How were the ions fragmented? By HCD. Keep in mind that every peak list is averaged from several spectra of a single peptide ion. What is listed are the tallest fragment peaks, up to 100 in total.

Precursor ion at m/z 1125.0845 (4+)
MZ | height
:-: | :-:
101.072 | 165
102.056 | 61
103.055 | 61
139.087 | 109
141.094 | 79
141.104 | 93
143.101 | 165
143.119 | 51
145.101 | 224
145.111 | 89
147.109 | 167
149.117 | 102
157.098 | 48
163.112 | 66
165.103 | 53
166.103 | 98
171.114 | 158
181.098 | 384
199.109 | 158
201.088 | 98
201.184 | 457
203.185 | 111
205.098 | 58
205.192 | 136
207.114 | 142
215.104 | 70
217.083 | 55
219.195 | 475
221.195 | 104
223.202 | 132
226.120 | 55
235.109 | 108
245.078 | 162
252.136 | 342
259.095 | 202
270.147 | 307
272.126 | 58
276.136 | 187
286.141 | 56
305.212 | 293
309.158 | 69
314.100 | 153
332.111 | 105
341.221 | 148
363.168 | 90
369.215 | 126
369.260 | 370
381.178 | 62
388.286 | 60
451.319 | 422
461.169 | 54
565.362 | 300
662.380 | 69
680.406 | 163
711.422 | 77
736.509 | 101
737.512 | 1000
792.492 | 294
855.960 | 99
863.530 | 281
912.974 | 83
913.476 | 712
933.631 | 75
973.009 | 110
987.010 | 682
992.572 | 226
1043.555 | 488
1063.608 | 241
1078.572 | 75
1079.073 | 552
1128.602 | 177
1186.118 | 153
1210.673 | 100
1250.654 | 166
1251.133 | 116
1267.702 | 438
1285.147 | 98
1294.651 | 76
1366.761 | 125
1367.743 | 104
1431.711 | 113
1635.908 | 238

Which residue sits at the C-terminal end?
It is lysine (K).

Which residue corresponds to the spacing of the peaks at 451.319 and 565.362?
The gap comes to 114.043. The residue that fits is asparagine (N), residue mass 114.043.

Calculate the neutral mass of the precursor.
It is 4496.309 Da, since (m/z − 1.00728) × 4 gives that value.

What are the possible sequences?
[iTRAQ8plex]-K[iTRAQ8plex]PVNSWTC[Carbamidomethyl]EDFLAVDESFQPTAVGFAEALNNK[iTRAQ8plex] (confidence 99%)

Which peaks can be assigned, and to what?
101.072 -> Imm-Q; 102.056 -> Imm-E; 143.119 -> int. AV-CO; 157.098 -> int. VG; 171.114 -> int. AV; 181.098 -> int. PT-H2O; 199.109 -> int. PT; 201.088 -> int. AE; 205.098 -> int. GF; 207.114 -> int. SF-CO; 215.104 -> int. VD; 217.083 -> int. ES; 226.120 -> int. QP; 235.109 -> int. SF; 245.078 -> int. ED; 252.136 -> int. PTA-H2O; 270.147 -> int. PTA; 272.126 -> int. AEA; 276.136 -> int. FQ; 286.141 -> int. AVD; 305.212 -> cleaved tag; 314.100 -> int. DES-H2O; 332.111 -> int. DES; 363.168 -> int. SFQ; 369.215 -> int. PTAV; 369.260 -> b1++; 451.319 -> y1; 565.362 -> y2; 662.380 -> y3-NH3; 711.422 -> b7++; 737.512 -> b1; 792.492 -> y4; 855.960 -> b9++; 863.530 -> y5; 913.476 -> b10++; 933.631 -> b3; 987.010 -> b11++; 992.572 -> y6; 1043.555 -> b12++; 1063.608 -> y7; 1079.073 -> b13++; 1128.602 -> b14++; 1186.118 -> b15++; 1210.673 -> y8; 1250.654 -> b16++; 1267.702 -> y9; 1285.147 -> b17-H2O++; 1366.761 -> y10; 1367.743 -> y10 isotope; 1431.711 -> b19++; 1635.908 -> y13